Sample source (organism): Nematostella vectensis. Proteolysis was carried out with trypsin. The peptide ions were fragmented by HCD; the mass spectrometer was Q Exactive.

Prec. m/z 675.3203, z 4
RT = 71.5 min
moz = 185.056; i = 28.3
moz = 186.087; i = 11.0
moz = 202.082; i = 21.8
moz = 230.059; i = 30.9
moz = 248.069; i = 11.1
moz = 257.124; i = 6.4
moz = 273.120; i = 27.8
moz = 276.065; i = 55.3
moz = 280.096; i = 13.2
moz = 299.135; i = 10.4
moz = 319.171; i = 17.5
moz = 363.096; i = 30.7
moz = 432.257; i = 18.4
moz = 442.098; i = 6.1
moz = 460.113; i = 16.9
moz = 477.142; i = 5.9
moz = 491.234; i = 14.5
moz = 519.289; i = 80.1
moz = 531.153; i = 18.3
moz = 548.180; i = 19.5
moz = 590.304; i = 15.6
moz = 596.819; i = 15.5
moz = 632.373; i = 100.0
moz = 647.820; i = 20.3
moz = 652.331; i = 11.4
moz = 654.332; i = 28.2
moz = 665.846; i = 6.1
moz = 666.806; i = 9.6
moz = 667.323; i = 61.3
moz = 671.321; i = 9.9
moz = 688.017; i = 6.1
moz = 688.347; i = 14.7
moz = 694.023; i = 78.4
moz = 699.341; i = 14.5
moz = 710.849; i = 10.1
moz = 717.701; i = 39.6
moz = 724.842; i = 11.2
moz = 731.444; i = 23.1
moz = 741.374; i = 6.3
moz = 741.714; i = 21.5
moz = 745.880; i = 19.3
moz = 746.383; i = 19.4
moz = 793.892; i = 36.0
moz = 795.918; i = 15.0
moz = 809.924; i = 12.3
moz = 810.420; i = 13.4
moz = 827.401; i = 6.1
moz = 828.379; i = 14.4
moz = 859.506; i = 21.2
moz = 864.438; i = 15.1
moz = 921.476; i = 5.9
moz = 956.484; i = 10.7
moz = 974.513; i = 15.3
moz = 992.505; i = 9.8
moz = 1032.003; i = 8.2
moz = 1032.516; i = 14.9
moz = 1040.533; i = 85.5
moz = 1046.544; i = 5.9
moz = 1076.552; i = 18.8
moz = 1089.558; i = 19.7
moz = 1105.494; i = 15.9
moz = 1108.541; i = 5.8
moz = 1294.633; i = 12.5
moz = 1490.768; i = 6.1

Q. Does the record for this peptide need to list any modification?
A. Yes, specifically carbamidomethylation on C1.

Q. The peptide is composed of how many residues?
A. Its length is 25 residues.

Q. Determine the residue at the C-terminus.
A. Arginine, written R.

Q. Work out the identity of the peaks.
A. y3 = 319.171, y4 = 432.257, y5 = 519.289, y6 = 632.373, y7 = 731.444, y8 = 859.506, y9 = 974.513, y10 = 1089.558, y13 = 1490.768, y13(2+) = 745.880, y17(2+) = 956.484, y19(2+) = 1040.533, y19(3+) = 694.023, y20(3+) = 717.701, y21(3+) = 741.374, b2 = 276.065, b3 = 363.096, b4 = 477.142, b5 = 548.180, y19-17(2+) = 1032.003, b4-17 = 460.113, b5-17 = 531.153, a2 = 248.069, internal-NA = 186.087, internal-SN = 202.082, internal-NAA = 257.124, internal-SNA = 273.120, internal-PAANH = 491.234, internal-PAANHV = 590.304, y13(2+) M+1 = 746.383

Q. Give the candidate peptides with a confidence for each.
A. C(cam)DSNAAPAANHVWSKDDQVLSISGR (confidence 0.99)

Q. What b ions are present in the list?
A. b2, b3, b4 and b5.

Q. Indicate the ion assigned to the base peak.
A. The annotation at m/z 632.373 is y6, which stands for the last 6 residues (LSISGR), charge 1+.

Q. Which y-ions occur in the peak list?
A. y3, y4, y5, y6, y7, y8, y9, y10, y13, y17, y19, y20 and y21.

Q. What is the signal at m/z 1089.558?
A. At m/z 1089.558 the ion is y10, which denotes the last 10 residues (DDQVLSISGR), charge 1+.